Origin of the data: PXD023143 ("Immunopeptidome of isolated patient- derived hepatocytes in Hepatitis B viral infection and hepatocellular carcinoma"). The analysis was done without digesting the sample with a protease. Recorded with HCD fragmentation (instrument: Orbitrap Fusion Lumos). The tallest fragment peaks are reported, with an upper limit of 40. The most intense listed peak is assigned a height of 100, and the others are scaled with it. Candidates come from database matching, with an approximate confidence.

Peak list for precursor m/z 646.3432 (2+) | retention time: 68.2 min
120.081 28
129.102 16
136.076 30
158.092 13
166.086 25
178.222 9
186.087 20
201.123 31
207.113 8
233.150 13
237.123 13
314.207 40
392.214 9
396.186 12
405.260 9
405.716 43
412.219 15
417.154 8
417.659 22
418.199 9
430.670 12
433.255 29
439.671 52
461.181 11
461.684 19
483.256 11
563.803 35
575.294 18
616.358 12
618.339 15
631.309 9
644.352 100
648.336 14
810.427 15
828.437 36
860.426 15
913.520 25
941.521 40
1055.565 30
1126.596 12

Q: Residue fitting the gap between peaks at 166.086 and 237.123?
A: Spacing 71.037 -> alanine (A), residue mass 71.037.

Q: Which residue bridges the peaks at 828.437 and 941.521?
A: Gap of 113.084 observed, consistent with residue mass 113.084 for leucine or isoleucine (L/I).

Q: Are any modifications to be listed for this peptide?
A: No modification to report.

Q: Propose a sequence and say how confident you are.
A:
#1 RYLPNPSLNAF (prob. 99%)

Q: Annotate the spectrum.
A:
120.081  immonium F
136.076  immonium Y
158.092  internal NA-CO
166.086  y1
186.087  internal NA
201.123  internal SL
237.123  y2
396.186  internal PNPS
405.260  a3
405.716  b7-H2O++
412.219  internal NPSL
433.255  b3
483.256  internal PSLNA
563.803  b10++
616.358  a5
631.309  y6-NH3
644.352  b5
648.336  y6
810.427  b7-H2O
828.437  b7
913.520  a8
941.521  b8
1055.565  b9
1126.596  b10

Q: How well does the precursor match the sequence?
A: Using the theoretical m/z of 646.3433, one obtains an error of -0.2 ppm.

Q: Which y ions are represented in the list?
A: y1, y2 and y6.